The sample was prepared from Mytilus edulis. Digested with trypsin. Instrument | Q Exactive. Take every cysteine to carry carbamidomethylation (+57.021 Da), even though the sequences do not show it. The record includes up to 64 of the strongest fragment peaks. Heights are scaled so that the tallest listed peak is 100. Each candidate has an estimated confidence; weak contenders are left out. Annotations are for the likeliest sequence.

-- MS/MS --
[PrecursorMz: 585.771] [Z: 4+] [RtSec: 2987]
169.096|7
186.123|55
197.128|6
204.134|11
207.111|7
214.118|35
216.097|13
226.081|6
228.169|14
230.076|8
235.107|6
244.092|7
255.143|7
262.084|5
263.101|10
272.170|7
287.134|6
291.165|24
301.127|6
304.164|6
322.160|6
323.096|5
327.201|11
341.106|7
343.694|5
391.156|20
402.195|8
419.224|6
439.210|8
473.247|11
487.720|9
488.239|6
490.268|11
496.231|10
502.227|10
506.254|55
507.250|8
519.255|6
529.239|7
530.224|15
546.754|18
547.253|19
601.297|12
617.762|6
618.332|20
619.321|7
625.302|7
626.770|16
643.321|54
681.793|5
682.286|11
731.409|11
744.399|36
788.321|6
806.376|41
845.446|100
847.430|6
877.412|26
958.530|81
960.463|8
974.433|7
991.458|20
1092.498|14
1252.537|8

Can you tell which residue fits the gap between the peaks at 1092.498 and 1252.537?
Between the peaks lies a gap of 160.039, matching cysteine (C) with carbamidomethylation, for which the residue mass is 160.031.

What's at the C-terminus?
K (lysine).

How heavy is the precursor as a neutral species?
From (m/z − 1.00728) × 4 we get 2339.055 Da.

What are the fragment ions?
204.13 [y2], 291.17 [y3], 419.22 [y4], 506.25 [y5], 322.16 [y6^2], 806.38 [y7], 877.41 [y8], 439.21 [y8^2], 991.46 [y9], 496.23 [y9^2], 1092.50 [y10], 546.75 [y10^2], 1252.54 [y11], 626.77 [y11^2], 228.17 [b2], 490.27 [b4], 731.41 [b6], 186.12 [y2-18], 402.20 [y4-17], 488.24 [y5-18], 625.30 [y6-18], 974.43 [y9-17], 487.72 [y9-17^2], 617.76 [y11-18^2], 681.79 [y12-18^2], 682.29 [y12-17^2], 601.30 [b5-17], 207.11 [int AY-28], 216.10 [int TN], 230.08 [int DN], 235.11 [int AY], 244.09 [int DQ], 262.08 [int CT], 263.10 [int FD], 287.13 [int TNA], 301.13 [int YH], 519.26 [int KFDQ], 547.25 [y10^2 13C]

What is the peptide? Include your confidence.
#1 VKFDQIDNQCTNAYHSQSGK, almost certain, 99%

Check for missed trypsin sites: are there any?
1, after K2.

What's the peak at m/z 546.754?
The m/z 546.754 peak is y10^2, meaning the last 10 residues (TNAYHSQSGK), charge 2+.

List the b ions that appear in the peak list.
b2, b4 and b6.